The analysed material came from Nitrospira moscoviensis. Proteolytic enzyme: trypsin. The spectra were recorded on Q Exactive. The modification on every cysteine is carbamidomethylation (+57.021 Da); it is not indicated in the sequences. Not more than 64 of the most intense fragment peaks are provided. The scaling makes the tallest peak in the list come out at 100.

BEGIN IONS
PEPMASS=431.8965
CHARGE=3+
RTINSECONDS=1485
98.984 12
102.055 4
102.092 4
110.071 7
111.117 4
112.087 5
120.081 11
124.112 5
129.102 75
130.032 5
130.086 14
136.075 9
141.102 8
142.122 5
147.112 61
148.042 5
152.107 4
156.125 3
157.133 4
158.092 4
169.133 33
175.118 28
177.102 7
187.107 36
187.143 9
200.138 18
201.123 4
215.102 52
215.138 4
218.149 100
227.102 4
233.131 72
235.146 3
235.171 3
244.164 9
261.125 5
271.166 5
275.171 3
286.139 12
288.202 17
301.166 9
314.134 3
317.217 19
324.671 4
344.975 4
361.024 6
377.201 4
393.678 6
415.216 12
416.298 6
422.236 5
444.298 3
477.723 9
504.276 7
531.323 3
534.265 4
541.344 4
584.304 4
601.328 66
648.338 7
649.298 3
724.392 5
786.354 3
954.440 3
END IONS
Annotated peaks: {"y1+ +K": 147.11, "y3+ +LR": 416.30, "y4+ +D": 531.32, "y1-H2O+": 129.10, "y1-NH3+": 130.09, "y3-NH3++": 200.14, "b3-H2O++": 158.09, "a2+": 177.10, "immonium E": 102.06, "immonium R-NH3": 112.09, "immonium F": 120.08}
Matches:
1. GFKETAEDLRK, probability 90%
Mods: none
Precursor error: -3.7 ppm
Backbone bonds with an ion: 3 of 10
From protein: Sec-independent protein translocase protein TatA (tatA, A0A0K2GIN4)
Order not shown by the fragments: G1-E7, L9-R10